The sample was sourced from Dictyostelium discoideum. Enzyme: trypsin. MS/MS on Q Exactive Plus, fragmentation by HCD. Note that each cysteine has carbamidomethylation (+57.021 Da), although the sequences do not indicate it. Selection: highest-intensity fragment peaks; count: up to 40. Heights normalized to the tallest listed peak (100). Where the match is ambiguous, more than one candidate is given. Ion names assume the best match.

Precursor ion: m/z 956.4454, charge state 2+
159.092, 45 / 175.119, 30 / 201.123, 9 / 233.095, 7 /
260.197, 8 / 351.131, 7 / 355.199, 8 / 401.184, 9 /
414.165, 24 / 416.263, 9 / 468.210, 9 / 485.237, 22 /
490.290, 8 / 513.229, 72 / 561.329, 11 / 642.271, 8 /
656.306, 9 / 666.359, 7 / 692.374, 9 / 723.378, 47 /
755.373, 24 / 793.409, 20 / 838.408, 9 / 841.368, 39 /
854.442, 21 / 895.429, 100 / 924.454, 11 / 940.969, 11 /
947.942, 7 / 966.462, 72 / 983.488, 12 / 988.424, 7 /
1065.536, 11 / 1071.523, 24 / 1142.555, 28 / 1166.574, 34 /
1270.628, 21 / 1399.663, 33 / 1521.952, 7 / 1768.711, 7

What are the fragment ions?
y2 (260.197), y4 (490.290), y5 (561.329), y6 (692.374), y7 (793.409), y8 (924.454), y9 (1071.523), y10 (1142.555), y11 (1270.628), y12 (1399.663), b4 (414.165), b5 (513.229), b6 (642.271), b8 (841.368), b9 (988.424), a5 (485.237), precursor-NH3 2+ (947.942)

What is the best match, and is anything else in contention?
1. [Gln->pyro-Glu]-QSTNVEQAFMTMATEIK: very strong, 99%

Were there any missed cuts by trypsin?
There are none.

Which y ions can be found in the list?
y2, y4, y5, y6, y7, y8, y9, y10, y11 and y12.

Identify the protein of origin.
Ras-related protein Rab-1A (rab1A, P34139), residues 154 to 170.

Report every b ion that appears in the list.
b4, b5, b6, b8 and b9.